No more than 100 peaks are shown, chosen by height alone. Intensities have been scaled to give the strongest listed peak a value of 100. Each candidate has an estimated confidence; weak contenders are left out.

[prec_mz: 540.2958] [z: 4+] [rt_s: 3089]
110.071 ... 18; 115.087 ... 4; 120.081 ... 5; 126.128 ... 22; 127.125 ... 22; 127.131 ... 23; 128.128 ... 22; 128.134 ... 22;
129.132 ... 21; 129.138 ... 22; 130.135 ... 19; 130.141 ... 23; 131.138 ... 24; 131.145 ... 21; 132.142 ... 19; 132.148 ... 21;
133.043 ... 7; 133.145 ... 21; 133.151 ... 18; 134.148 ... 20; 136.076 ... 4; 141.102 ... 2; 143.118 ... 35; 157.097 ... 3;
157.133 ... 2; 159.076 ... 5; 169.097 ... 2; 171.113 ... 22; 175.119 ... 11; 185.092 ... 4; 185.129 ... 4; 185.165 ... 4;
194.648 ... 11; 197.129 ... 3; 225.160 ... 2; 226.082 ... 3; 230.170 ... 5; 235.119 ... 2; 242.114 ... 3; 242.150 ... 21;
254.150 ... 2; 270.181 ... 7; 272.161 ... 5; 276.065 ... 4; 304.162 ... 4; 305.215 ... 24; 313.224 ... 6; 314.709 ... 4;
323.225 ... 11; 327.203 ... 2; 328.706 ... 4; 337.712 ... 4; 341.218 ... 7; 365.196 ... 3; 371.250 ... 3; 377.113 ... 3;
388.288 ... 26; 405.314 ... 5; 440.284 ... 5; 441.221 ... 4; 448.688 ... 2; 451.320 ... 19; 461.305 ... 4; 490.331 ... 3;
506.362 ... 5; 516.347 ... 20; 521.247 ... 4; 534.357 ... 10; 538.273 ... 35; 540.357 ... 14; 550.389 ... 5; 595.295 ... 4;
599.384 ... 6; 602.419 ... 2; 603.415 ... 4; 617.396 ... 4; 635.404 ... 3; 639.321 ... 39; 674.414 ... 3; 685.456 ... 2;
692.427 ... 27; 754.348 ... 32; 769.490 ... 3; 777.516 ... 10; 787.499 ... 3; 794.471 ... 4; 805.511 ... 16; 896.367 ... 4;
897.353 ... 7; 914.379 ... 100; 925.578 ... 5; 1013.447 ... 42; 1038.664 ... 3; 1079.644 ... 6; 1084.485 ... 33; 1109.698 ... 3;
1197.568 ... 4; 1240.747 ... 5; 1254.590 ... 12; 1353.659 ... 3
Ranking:
- [+304.2071]-KTTGLVGLAVC[+57.0215]DTPHER, probability 0.75
- K[+304.2071]TTGLVGLAVC[+57.0215]DTPHER, probability 0.25
Protein match: NADH dehydrogenase [ubiquinone] 1 alpha subcomplex subunit 5 (Ndufa5, Q63362)
Fragment ions (best match): 110.071 immonium H, 126.128 reporter ion, 127.125 reporter ion, 127.131 reporter ion, 128.128 reporter ion, 128.134 reporter ion, 129.132 reporter ion, 129.138 reporter ion, 130.135 reporter ion, 130.141 reporter ion, 131.138 reporter ion, 131.145 reporter ion, 132.142 reporter ion, 132.148 reporter ion, 133.043 immonium C(cam), 133.145 reporter ion, 133.151 reporter ion, 134.148 reporter ion, 143.118 internal GL-CO, 157.097 internal VG, 157.133 internal LA-CO, 159.076 internal TG, 171.113 internal GL, 175.119 y1+, 185.129 internal LA, 235.119 internal PH, 242.150 internal GLA, 254.150 internal TGL-H2O, 270.181 internal GLV, 272.161 internal TGL, 276.065 internal C[+57.0215]D, 304.162 y2+, 305.215 tag ion, 327.203 internal GLVG, 337.712 b4-H2O++, 341.218 internal VGLA, 377.113 internal C[+57.0215]DT, 405.314 a1+, 441.221 y3+, 448.688 y7-H2O++, 506.362 a2+, 516.347 b2-H2O+, 521.247 y4-NH3+, 534.357 b2+, 538.273 y4+, 617.396 b3-H2O+, 635.404 b3+, 639.321 y5+, 674.414 b4-H2O+, 692.427 b4+, 754.348 y6+, 777.516 a5+, 787.499 b5-H2O+, 805.511 b5+, 896.367 y7-H2O+, 897.353 y7-NH3+, 914.379 y7+, 1013.447 y8+, 1084.485 y9+, 1197.568 y10+, 1254.590 y11+, 1353.659 y12+

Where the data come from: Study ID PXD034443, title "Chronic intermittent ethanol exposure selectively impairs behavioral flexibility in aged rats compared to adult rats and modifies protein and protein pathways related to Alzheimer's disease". The sample was prepared from Rattus norvegicus. Conditions of this sample: material: hippocampus; time: young adult (8 weeks old at start); tmt mix: ethanol gavage and water gavage rats; fraction: 1. Enzyme used for proteolysis: trypsin. Mass spectrometer: Q Exactive HF.